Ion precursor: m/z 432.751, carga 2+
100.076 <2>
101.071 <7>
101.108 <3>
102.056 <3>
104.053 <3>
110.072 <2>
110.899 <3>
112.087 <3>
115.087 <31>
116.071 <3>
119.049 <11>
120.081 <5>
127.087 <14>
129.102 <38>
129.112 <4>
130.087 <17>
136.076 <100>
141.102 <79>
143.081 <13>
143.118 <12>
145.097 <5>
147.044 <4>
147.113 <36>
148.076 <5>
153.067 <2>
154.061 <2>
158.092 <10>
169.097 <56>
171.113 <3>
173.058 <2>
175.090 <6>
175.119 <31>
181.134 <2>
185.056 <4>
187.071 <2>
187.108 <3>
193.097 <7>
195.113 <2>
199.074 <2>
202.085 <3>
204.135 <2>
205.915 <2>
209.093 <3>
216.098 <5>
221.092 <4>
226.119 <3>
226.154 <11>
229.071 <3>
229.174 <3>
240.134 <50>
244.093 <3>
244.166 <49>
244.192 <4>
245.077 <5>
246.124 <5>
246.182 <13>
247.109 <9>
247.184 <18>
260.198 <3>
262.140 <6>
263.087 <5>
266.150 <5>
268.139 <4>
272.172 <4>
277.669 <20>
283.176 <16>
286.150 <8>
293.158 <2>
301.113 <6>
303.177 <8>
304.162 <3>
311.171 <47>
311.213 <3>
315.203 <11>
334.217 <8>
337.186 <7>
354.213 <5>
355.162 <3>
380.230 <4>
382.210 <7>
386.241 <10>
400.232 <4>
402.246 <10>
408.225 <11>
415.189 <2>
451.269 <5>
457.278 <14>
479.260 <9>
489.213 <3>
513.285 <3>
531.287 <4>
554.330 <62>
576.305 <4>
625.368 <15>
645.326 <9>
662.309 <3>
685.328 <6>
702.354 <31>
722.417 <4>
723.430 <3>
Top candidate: AAPAPAAAPK
P(correct): 99%
Other contenders: n/a
Formula: C39H65N11O11; Calculated monoisotopic mass: 863.4865 Da; Bond coverage: 8 of 9; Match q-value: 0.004; Protein match: Dihydrolipoyllysine-residue succinyltransferase component of 2-oxoglutarate dehydrogenase complex, mitochondrial (Dlst, Q9VGQ1); Residues: 172-181; Species: Drosophila melanogaster; Neutral mass: 863.487 Da; Order not fixed by the main ion series: none
Labelled peaks:
- 101.11: K immonium
- 115.09: a2
- 129.10: y1-H2O
- 130.09: y1-NH3
- 143.08: b2
- 147.11: y1
- 226.15: y2-H2O
- 240.13: b3
- 244.17: y2
- 266.15: int. PAP
- 277.67: y6^2
- 283.18: a4
- 293.16: b4-H2O
- 311.17: b4
- 315.20: y3
- 337.19: int. APAP
- 380.23: a5
- 386.24: y4
- 408.23: b5
- 451.27: a6
- 457.28: y5
- 479.26: b6
- 554.33: y6
- 625.37: y7
- 722.42: y8

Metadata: Sample source (organism): Drosophila melanogaster. Sample details: extract: affinity pull-down. The proteins underwent trypsin digestion. The mass spectrometer used was Q Exactive, with HCD as the fragmentation method.